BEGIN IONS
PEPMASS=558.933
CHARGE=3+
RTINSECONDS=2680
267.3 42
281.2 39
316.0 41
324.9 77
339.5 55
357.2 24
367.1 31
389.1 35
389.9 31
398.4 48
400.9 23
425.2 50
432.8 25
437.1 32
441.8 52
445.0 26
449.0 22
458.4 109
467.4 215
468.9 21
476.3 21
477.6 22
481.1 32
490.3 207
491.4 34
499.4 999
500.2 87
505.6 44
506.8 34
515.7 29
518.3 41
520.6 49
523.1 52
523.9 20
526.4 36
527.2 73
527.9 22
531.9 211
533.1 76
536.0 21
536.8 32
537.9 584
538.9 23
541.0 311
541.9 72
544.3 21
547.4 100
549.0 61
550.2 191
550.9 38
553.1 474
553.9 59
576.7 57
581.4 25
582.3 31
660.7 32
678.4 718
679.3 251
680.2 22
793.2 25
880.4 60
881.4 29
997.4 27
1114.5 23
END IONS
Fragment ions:
425.2,y3 +SYR
581.4,y5 +GV
678.4,y6 +P
880.4,y8 +SD
1114.5,y10 +SM[+15.9949]
367.1,b1 +[+229.1629]-H
441.8,b6^2
997.4,b7 +D
499.4,b7^2
490.3,b7-H2O^2
553.1,precursor-H2O^3
679.3,y6 isotope
881.4,y8 isotope
Peptide: [+229.1629]-HGHSM[+15.9949]SDPGVSYR
Match confidence: 0.99
Calculated mass: 1673.7783 Da; Peptide ends: one end was not made by the enzyme; Residues whose order the peaks leave open: G2-H3, S4-M5, G9-V10, S11-R13

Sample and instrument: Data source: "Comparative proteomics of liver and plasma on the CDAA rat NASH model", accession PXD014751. Taxon: Rattus norvegicus. The digestion used trypsin. Instrument = Orbitrap Fusion Lumos; fragmentation = CID. Fragment m/z values are accurate only to about 0.5.